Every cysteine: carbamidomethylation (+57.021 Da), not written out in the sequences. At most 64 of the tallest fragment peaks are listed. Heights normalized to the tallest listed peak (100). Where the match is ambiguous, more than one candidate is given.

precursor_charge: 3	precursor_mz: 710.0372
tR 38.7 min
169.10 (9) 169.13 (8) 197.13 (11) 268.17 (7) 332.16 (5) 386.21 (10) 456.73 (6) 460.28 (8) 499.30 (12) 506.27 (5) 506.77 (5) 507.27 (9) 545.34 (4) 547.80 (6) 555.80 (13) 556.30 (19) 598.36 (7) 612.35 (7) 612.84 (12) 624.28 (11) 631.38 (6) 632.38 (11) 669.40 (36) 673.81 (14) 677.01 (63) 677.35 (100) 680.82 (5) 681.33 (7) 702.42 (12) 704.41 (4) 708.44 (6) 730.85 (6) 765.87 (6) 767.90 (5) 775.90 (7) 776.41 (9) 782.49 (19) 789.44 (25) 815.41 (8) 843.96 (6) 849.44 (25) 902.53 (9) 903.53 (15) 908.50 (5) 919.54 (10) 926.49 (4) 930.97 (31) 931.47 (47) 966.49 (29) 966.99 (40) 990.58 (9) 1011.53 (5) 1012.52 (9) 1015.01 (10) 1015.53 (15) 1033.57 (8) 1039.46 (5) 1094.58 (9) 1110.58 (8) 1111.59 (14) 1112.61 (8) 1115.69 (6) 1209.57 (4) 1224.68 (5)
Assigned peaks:
169.13  a2
197.13  b2
268.17  b3
332.16  internal PAY
386.21  y3
460.28  y8²⁺
499.30  y4
598.36  y5
669.40  y6
673.81  b11²⁺
677.01  y17³⁺
677.35  y17³⁺ M+1
765.87  b13²⁺
775.90  y13²⁺
782.49  y7
815.41  b14²⁺
849.44  y14²⁺
902.53  y8-NH3
919.54  y8
930.97  y15²⁺
931.47  y15²⁺ M+1
966.49  y16²⁺
966.99  y16²⁺ M+1
990.58  y9
1015.01  y17²⁺
1039.46  b8
1209.57  b10
Candidate peptides:
* VPAYFW[Dioxidation]ENVAHIAVLPNR (prob. 0.85)
Modified residues: dioxidation on W6
Formula: C100H146N26O26
Precursor mass error: -0.2 ppm
From protein: Pseudomonalisin (pcp3, A0A0D8FWC4)
Location: 273-290
Protein's organism: Ferrimicrobium acidiphilum
Neutral mass: 2127.090 Da
Order not shown by the fragments: W6-N8, P16-R18

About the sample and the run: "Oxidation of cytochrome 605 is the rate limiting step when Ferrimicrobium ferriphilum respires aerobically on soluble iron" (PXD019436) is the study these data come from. Species sampled: Ferrimicrobium acidiphilum DSM 19497. Experimental condition: strain: DSM 19497; material: cells. The digestion used trypsin. Instrument = Orbitrap Fusion; fragmentation = HCD.